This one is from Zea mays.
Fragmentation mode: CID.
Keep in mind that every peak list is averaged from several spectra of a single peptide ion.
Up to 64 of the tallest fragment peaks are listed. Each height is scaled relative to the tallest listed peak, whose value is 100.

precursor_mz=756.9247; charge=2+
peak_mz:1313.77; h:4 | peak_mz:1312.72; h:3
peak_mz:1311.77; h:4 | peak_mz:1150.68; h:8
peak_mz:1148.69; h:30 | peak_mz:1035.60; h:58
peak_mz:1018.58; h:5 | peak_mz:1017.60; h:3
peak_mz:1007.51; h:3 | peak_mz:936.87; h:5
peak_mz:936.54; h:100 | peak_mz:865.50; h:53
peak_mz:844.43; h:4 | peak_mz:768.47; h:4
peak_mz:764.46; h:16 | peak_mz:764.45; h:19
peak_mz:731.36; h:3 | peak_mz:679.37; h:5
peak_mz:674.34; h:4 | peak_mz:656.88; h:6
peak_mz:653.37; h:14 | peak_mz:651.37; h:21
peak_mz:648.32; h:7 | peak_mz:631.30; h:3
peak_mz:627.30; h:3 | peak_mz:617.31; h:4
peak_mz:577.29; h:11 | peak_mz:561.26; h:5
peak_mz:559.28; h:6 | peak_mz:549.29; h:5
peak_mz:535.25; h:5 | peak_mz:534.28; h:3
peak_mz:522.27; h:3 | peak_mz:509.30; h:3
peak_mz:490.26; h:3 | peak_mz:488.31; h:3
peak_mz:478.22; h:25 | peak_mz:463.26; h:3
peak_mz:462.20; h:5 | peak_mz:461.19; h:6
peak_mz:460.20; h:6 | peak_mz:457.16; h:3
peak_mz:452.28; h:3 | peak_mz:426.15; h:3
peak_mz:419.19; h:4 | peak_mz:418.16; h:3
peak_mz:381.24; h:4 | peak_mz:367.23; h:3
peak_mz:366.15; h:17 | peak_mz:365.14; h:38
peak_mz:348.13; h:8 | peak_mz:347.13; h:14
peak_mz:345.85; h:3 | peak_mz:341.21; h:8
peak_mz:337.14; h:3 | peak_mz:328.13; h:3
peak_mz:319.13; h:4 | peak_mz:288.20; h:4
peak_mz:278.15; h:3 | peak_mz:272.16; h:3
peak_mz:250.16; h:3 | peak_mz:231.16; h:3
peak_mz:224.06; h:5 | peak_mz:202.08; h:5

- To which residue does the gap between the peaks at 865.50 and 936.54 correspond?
  Taking the difference yields 71.04, in agreement with alanine (A), residue mass 71.04.

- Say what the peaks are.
  b(2) (202.08) | internal VAT (272.16) | y(2) (288.20) | a(3) (337.14) | b(3)-H2O (347.13) | b(3) (365.14) | b(3) isotope (366.15) | b(4)-H2O (460.20) | b(4)-NH3 (461.19) | b(4) (478.22) | y(4) (488.31) | y(9)-H2O++ (509.30) | b(5)-H2O (559.28) | b(5) (577.29) | b(6)-NH3 (631.30) | b(6) (648.32) | y(5) (651.37) | b(7)-H2O (731.36) | y(6) (764.46) | b(8)-H2O (844.43) | y(7) (865.50) | y(8) (936.54) | b(9)-H2O (1007.51) | y(9)-H2O (1017.60) | y(9)-NH3 (1018.58) | y(9) (1035.60) | y(10) (1148.69) | y(11) (1311.77)

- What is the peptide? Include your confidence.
  NSYLVATLYSIIR (prob. 0.99)

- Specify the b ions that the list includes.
  b2, b3, b4, b5 and b6.